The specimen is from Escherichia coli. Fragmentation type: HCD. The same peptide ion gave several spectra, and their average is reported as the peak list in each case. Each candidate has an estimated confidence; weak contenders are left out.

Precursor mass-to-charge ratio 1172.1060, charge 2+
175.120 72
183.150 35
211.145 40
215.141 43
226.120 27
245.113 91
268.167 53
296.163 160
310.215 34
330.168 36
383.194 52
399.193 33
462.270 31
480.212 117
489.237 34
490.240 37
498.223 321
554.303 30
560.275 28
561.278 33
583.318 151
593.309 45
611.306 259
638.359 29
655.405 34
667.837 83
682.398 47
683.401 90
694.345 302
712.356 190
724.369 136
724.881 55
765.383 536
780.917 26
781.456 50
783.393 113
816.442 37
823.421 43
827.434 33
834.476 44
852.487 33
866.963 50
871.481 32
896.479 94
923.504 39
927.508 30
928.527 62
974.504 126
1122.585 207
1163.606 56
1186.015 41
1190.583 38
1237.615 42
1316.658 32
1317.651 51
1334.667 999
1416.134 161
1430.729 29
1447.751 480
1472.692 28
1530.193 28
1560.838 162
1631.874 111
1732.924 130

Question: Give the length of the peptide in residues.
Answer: Length: 22 residues.

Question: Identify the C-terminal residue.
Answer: Arginine, symbol R.

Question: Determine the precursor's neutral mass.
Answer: 2342.197 Da, obtained as 2 × (m/z − 1.00728).

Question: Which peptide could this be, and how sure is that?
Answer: Q[Gln->pyro-Glu]ALSDITAILPDGNKVMMSSLR [confident]

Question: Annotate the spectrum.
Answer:
- y1, 175.12
- internal-LP-CO, 183.15
- internal-LP, 211.15
- internal-IT, 215.14
- a3, 268.17
- b3, 296.16
- internal-DIT, 330.17
- b4, 383.19
- y4, 462.27
- b5-H2O, 480.21
- b5, 498.22
- a6, 583.32
- y5, 593.31
- b6, 611.31
- y12 2+, 667.84
- b7-H2O, 694.35
- b7, 712.36
- b8-H2O, 765.38
- y14 2+, 780.92
- b8, 783.39
- y15 2+, 816.44
- y7, 823.42
- y16 2+, 866.96
- b9, 896.48
- y17 2+, 923.50
- y10, 1122.59
- prec-NH3 2+, 1163.61
- y11, 1237.62
- y12-H2O, 1316.66
- y12-NH3, 1317.65
- y12, 1334.67
- y13-NH3, 1430.73
- y13, 1447.75
- y14, 1560.84
- y15, 1631.87
- y16, 1732.92